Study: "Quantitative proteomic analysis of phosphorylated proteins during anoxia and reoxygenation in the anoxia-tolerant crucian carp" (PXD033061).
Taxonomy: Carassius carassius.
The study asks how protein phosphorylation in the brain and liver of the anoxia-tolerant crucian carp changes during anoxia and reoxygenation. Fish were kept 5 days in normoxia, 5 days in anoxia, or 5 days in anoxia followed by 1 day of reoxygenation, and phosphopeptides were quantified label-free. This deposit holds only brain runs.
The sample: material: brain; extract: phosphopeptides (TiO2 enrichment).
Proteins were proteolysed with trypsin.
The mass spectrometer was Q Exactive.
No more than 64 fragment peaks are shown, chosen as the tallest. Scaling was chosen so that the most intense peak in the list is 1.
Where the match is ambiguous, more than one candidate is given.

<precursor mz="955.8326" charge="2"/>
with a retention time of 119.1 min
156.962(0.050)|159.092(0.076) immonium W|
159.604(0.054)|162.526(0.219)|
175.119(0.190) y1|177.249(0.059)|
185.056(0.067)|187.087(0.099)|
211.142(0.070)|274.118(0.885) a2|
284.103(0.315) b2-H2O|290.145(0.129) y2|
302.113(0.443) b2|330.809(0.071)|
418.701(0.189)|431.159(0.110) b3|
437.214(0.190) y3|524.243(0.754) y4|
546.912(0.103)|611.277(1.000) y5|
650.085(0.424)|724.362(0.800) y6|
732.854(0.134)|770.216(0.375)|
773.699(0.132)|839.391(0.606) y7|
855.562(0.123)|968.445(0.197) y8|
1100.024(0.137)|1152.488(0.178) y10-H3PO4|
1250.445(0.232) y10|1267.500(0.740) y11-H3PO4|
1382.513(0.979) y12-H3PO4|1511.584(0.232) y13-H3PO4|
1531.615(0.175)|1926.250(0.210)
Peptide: DWEDDS[+79.9663]DEDLSSFDR - confident
Mods: phosphorylation on S6 | Molecular formula: C75H104N19O38P | Monoisotopic mass: 1909.6527 Da | Error: -1.1 ppm | From protein: Prostaglandin E synthase 3 (ptges3a, A0A6P6MUD9) | Location: 108-122 | Precursor neutral mass: 1909.651 Da | Order taken from the database: D1-W2, S6-D7